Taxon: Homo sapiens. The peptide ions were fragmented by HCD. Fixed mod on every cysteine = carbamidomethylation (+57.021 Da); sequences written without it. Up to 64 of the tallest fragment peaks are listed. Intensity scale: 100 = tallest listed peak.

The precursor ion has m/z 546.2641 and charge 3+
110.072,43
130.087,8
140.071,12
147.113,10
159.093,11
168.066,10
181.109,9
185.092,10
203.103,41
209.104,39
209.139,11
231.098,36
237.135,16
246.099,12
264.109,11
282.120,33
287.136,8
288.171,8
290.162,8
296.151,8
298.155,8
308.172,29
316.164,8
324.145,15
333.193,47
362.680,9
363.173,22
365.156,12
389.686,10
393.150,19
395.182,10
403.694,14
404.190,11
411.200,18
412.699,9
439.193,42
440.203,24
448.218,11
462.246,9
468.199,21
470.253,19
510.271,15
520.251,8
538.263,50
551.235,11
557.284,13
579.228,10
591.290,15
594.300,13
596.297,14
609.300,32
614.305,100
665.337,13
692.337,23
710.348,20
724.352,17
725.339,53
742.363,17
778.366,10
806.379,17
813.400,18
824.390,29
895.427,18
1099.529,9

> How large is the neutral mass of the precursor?
Multiplying (m/z − 1.00728) by 3 gives a neutral mass of 1635.770 Da.

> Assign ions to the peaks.
y1 +K 147.113 | y2 +W 333.193 | y3 +H 470.253 | y4 +S 557.284 | y5 +G 614.305 | y6 +Q 742.363 | y7 +A 813.400 | y10 +ATN 1099.529 | b2 +TE 231.098 | b4 +AH 439.193 | b5 +V 538.263 | b6 +A 609.300 | b7 +T 710.348 | b8 +N 824.390 | b8 2+ 412.699 | b9 +A 895.427 | b9 2+ 448.218 | y1-NH3 130.087 | y2-NH3 316.164 | y5-H2O 596.297 | y6-H2O 724.352 | y6-NH3 725.339 | y6-H2O 2+ 362.680 | y6-NH3 2+ 363.173 | b5-H2O 520.251 | b6-H2O 591.290 | b6-H2O 2+ 296.151 | b7-H2O 692.337 | b8-H2O 806.379 | b8-H2O 2+ 403.694 | b8-NH3 2+ 404.190 | a2 203.103 | a4 411.200 | a5 510.271 | internal AH-CO 181.109 | internal AH 209.104 | internal HV-CO 209.139 | internal HV 237.135 | internal GSH-H2O 264.109 | internal GSH 282.120 | internal ATN 287.136 | internal AHV 308.172 | internal HW 324.145 | internal GSHW 468.199 | imm H 110.072 | imm W 159.093

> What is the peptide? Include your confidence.
TEAHVATNAQGSHWK
Certainty: 0.99

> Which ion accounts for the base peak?
m/z 614.305 is identified as y5, representing the last 5 residues (GSHWK), charge 1+.

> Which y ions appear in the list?
y1, y2, y3, y4, y5, y6, y7 and y10.

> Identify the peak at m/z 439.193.
The annotation at m/z 439.193 is b4, which stands for the first 4 residues (TEAH), charge 1+.